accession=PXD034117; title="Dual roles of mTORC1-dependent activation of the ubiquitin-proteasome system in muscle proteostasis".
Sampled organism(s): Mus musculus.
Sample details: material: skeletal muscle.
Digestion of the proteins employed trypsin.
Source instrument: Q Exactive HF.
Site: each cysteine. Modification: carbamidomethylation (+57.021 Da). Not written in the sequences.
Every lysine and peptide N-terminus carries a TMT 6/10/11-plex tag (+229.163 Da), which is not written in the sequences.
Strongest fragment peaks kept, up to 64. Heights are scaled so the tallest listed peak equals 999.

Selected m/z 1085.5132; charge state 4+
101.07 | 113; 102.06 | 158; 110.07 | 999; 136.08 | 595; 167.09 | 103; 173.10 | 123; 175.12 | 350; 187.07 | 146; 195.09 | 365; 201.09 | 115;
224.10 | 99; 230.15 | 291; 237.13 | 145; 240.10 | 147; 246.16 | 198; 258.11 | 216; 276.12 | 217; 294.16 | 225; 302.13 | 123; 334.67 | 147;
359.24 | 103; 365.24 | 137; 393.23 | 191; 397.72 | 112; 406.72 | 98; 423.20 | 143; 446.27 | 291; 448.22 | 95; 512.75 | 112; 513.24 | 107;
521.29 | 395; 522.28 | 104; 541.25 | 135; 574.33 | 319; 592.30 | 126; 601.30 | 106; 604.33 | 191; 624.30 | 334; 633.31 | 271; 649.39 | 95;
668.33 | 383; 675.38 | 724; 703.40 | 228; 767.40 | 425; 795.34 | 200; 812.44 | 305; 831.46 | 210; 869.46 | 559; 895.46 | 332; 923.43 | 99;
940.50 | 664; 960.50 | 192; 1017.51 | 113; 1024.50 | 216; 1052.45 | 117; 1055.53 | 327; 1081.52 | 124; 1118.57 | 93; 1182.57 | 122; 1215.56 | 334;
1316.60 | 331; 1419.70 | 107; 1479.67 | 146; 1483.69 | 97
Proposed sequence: YQM[Oxidation]VQEGTTAELLVHGVEQEDAGEYTCDAGHTQSIAR [firm]
Modified residues: oxidation on M3
Error: +5.3 ppm
Share of listed intensity explained: 78%
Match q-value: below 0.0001
Protein: Obscurin (Obscn, A2AAJ9)
Species: Mus musculus
Residues the ladder does not order: T9-E11, L12-E24
Ion assignments: 110.07 imm. H | 675.38 y6 | 940.50 y9 | 136.08 imm. Y | 869.46 y8 | 767.40 b4 | 521.29 b2 | 668.33 b3 | 195.09 int HG | 175.12 y1 | 1215.56 y11 | 895.46 b5 | 1316.60 y12 | 1055.53 y10 | 574.33 y5 | 812.44 y7 | 446.27 y4 | 703.40 b4-CH4SO | 294.16 int VHG | 1024.50 b6 | 258.11 int QE | 831.46 b5-CH4SO | 246.16 y2 | 960.50 b6-CH4SO | 393.23 b1 | 604.33 b3-CH4SO | 102.06 imm. E | 240.10 int QE-H2O | 187.07 int EG | 1479.67 y13 | 423.20 int HGVE | 365.24 a1 | 1081.52 b7 | 302.13 int TAE | 1182.57 b8 | 101.07 imm. Q | 397.72 y7-H2O(2+) | 1419.70 b11-CH4SO | 359.24 y3 | 406.72 y7(2+) | 1483.69 b11 | 1118.57 b8-CH4SO